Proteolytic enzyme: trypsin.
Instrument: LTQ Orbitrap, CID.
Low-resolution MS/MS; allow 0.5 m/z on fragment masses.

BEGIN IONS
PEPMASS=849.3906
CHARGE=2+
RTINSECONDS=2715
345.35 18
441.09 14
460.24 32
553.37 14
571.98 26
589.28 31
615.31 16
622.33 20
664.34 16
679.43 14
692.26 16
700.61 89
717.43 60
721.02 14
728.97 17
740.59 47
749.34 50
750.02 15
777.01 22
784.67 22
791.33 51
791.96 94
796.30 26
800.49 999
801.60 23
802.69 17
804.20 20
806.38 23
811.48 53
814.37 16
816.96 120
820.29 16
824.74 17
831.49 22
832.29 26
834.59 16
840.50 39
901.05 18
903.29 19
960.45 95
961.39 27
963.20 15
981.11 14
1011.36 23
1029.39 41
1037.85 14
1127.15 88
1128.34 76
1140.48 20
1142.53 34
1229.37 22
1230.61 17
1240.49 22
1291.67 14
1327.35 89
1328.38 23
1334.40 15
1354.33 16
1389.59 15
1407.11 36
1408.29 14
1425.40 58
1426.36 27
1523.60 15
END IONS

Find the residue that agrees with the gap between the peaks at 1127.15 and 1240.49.
Gap of 113.34 observed, consistent with residue mass 113.08 for leucine or isoleucine (L/I).

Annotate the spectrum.
460.24 (y4) | 589.28 (y5) | 717.43 (y6) | 960.45 (y9) | 1127.15 (y10) | 1240.49 (y11) | 1327.35 (y12) | 749.34 (y14^2) | 1029.39 (y10-H3PO4) | 1142.53 (y11-H3PO4) | 571.98 (y11-H3PO4^2) | 1229.37 (y12-H3PO4) | 700.61 (y14-H3PO4^2) | 1011.36 (b11-H3PO4) | 1140.48 (b12-H3PO4) | 800.49 (parent-H3PO4^2) | 840.50 (parent-H2O^2) | 961.39 (y9 M+1) | 1128.34 (y10 M+1) | 1328.38 (y12 M+1)

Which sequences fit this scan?
SLGLSLS[Phospho]GGEQEDAVR
P(correct): 0.98

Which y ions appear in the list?
y4, y5, y6, y9, y10, y11, y12 and y14.

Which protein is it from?
N-acetyl-D-glucosamine kinase (Nagk, Q9QZ08), residues 70 to 85.